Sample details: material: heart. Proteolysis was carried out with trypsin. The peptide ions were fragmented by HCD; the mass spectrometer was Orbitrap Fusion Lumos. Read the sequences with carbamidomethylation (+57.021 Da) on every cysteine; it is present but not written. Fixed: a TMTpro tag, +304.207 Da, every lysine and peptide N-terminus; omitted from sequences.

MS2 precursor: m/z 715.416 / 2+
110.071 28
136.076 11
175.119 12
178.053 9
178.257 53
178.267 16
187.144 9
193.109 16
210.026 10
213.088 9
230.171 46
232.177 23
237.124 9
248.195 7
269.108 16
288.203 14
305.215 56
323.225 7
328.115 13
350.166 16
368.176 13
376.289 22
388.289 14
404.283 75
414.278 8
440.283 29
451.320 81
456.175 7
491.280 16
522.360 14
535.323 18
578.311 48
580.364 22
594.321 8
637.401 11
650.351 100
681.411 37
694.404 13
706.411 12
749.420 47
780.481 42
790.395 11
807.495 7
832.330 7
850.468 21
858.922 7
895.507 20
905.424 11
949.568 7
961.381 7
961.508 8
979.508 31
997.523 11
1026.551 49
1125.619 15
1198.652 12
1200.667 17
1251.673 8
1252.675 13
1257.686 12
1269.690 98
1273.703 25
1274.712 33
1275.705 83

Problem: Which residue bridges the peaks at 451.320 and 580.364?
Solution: The peaks are 129.044 apart, matching glutamate (E) with residue mass 129.043.

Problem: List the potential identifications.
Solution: VMDVTEK
How sure: 99%

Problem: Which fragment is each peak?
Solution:
650.351 b3
451.320 y1
404.283 b1
305.215 tag ion
1026.551 y6
749.420 b4
780.481 y4
681.411 y3
979.508 b6
580.364 y2
376.289 a1
850.468 b5
895.507 y5
535.323 b2
706.411 prec-H2O^2+
961.508 b6-H2O